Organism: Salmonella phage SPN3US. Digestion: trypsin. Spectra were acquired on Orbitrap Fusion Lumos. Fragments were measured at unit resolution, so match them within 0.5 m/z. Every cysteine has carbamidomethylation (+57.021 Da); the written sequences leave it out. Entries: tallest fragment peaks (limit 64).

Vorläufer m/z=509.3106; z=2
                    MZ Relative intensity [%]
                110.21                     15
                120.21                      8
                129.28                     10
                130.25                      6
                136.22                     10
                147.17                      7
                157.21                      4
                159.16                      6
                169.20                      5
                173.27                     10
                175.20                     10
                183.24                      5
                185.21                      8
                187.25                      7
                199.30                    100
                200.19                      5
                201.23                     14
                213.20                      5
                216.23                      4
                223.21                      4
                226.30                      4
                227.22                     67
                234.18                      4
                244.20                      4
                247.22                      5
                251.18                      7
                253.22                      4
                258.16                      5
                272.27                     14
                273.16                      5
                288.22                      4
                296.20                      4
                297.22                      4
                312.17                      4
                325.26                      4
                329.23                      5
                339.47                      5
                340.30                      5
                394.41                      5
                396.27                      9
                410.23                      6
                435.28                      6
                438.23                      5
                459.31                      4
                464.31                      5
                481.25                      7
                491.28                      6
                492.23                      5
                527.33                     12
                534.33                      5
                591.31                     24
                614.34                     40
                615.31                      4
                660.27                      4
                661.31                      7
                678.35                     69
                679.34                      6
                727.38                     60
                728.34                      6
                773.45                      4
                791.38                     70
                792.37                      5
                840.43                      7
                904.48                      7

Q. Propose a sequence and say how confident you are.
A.
1. LLLSGVM[Oxidation]LR - confident

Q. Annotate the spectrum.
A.
mz,ion
175.20,y1
199.30,a2
227.22,b2
288.22,y2
296.20,y5++
312.17,a3
340.30,b3
396.27,y7++
435.28,y3
534.33,y4
591.31,y5
660.27,y6-H2O
661.31,y6-NH3
678.35,y6
679.34,y6 isotope
773.45,y7-H2O
791.38,y7
792.37,y7 isotope
904.48,y8